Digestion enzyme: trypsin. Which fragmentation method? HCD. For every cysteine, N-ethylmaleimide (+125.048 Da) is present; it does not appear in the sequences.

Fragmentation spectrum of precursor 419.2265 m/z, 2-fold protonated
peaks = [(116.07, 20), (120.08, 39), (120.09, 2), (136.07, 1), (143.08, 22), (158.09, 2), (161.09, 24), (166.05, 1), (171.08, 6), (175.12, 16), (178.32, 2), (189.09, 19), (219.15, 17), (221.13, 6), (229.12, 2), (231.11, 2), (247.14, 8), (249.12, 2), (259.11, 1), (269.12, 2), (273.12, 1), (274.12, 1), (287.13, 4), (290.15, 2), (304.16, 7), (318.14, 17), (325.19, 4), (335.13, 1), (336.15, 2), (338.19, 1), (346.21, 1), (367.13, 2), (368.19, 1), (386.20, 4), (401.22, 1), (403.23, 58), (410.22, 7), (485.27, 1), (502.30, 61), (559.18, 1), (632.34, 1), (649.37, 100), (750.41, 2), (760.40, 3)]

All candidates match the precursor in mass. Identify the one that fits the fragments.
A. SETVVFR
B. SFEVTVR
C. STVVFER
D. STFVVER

Answer: D (STFVVER).

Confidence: firm, 99%
Fragment matches:
649.37	y(5)
502.30	y(4)
403.23	y(3)
120.08	Imm-F
161.09	a(2)
189.09	b(2)
219.15	int. FV-CO
318.14	b(3)-H2O
175.12	y(1)
247.14	int. FV
304.16	y(2)
410.22	p-H2O++
221.13	int. TF-CO
171.08	b(2)-H2O
325.19	y(5)++
287.13	y(2)-NH3
386.20	y(3)-NH3
249.12	int. TF
231.11	int. TF-H2O
336.15	b(3)
229.12	int. VE
750.41	y(6)
158.09	y(1)-NH3
632.34	y(5)-NH3
346.21	int. FVV
485.27	y(4)-NH3